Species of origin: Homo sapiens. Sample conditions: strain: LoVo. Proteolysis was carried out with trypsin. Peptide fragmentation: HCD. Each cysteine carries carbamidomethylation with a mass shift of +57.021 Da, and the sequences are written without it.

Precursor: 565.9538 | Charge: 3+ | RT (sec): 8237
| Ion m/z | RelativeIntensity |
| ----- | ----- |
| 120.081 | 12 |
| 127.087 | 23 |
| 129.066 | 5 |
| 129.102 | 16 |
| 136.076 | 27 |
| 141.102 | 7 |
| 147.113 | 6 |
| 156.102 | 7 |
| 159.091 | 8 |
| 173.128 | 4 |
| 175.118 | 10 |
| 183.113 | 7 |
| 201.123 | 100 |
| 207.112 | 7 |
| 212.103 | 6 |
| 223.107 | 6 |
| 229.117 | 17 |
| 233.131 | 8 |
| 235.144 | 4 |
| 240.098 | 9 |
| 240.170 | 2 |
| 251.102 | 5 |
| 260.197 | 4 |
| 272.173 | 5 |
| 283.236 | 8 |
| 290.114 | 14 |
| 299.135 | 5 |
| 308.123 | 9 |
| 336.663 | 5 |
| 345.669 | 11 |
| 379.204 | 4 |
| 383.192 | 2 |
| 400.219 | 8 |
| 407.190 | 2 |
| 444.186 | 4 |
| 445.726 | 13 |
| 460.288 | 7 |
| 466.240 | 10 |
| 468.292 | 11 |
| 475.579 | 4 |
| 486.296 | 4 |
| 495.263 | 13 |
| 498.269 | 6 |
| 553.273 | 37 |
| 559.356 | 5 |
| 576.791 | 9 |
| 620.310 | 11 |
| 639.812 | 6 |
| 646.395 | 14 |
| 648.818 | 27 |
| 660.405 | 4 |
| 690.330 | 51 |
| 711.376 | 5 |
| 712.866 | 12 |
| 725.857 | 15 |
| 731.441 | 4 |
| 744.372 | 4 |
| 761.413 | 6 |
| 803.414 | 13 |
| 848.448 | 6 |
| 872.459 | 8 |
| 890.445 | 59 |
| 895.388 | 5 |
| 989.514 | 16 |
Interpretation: [Carbamyl]-DIKGSYVSIHSSGFR
Estimated probability: 0.99
Other possibilities: nothing close
Monoisotopic mass: 1694.8376 Da
Precursor mass error: +1.1 ppm
Intensity explained: 66%
Backbone bonds with an ion: 12 of 14
Organism: Homo sapiens
Precursor neutral mass: 1694.840 Da
Residues the ladder does not order: D1-I2, G13-F14
Peak annotations: immonium F at 120.081; immonium Y at 136.076; int(SI-CO) at 173.128; y1 at 175.118; int(SI-H2O) at 183.113; int(SI) at 201.123; int(SY-CO) at 223.107; int(SY) at 251.102; int(GSY-H2O) at 290.114; int(GSY) at 308.123; y6-H2O^2 at 336.663; y6^2 at 345.669; y3 at 379.204; b3-NH3 at 383.192; b3 at 400.219; int(GSYV) at 407.190; y8^2 at 445.726; y4 at 466.240; y13^3 at 475.579; y9^2 at 495.263; y5 at 553.273; y10^2 at 576.791; y11^2 at 620.310; y12-H2O^2 at 639.812; y12^2 at 648.818; y6 at 690.330; y13^2 at 712.866; y7 at 803.414; y8 at 890.445; y9 at 989.514